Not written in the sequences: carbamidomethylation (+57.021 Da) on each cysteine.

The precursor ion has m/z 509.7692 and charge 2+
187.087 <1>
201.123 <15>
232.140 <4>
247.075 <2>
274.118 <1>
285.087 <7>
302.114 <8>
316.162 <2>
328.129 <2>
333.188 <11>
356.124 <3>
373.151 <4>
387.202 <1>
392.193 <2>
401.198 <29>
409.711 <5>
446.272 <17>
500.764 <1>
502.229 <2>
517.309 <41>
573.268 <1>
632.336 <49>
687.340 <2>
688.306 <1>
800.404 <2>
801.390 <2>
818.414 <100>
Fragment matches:
818.414  y(7)+
632.336  y(6)+
517.309  y(5)+
401.198  y(7)-NH3++
446.272  y(4)+
201.123  b(2)+
333.188  y(3)+
302.114  internal-WD
409.711  y(7)++
232.140  y(2)+
373.151  internal-WDA
800.404  y(7)-H2O+
801.390  y(7)-NH3+
502.229  b(4)+
316.162  y(3)-NH3+
387.202  b(3)+
274.118  internal-WD-CO
500.764  precursor-H2O++
573.268  b(5)+
Suggested sequence: SIWDALTGR
ID confidence: 99%
Modifications: none
Elemental formula: C45H71N13O14
Precursor error: -0.5 ppm
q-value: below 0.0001
Neutral mass: 1017.524 Da

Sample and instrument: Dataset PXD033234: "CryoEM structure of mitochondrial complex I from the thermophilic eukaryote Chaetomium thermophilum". The sample was prepared from Thermochaetoides thermophila. Recorded for this sample: material: purified mitochondrial complex I. Digestion enzyme: trypsin. Acquisition: HCD on Orbitrap Fusion Lumos.